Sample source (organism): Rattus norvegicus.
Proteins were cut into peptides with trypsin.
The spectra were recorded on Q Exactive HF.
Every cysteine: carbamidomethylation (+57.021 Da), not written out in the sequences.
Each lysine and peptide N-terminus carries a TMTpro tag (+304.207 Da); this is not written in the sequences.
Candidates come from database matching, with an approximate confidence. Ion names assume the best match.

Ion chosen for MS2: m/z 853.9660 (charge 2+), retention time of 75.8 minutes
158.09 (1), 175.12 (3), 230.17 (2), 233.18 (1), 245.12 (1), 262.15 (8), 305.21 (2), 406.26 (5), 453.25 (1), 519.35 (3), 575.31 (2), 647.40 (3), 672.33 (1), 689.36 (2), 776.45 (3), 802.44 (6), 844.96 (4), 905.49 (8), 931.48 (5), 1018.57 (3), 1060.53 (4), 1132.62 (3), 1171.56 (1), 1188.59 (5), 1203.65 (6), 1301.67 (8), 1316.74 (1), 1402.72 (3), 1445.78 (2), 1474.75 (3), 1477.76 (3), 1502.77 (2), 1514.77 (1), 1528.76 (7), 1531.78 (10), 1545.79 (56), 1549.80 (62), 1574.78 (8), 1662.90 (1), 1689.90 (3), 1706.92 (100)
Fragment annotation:
175.12: y1 +R
262.15: y2 +S
575.31: y5 +ALE
689.36: y6 +N
802.44: y7 +I
931.48: y8 +E
1060.53: y9 +E
1188.59: y10 +Q
1301.67: y11 +L
406.26: b1 +T
519.35: b2 +L
647.40: b3 +Q
776.45: b4 +E
905.49: b5 +E
1018.57: b6 +I
1132.62: b7 +N
1203.65: b8 +A
1316.74: b9 +L
1445.78: b10 +E
158.09: y1-NH3
245.12: y2-NH3
672.33: y6-NH3
1171.56: y10-NH3
844.96: precursor-H2O++
1706.92: precursor
305.21: intact tag
Call: TLQEEINALESR
How sure: secure
Modified residues: only the fixed ones
Elemental formula: C66[13C]7H124N18[15N]2O26
Precursor error: +0.2 ppm
Explained intensity: 54%
Backbone bonds with an ion: 11 of 11
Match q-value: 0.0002
Order not shown by the fragments: none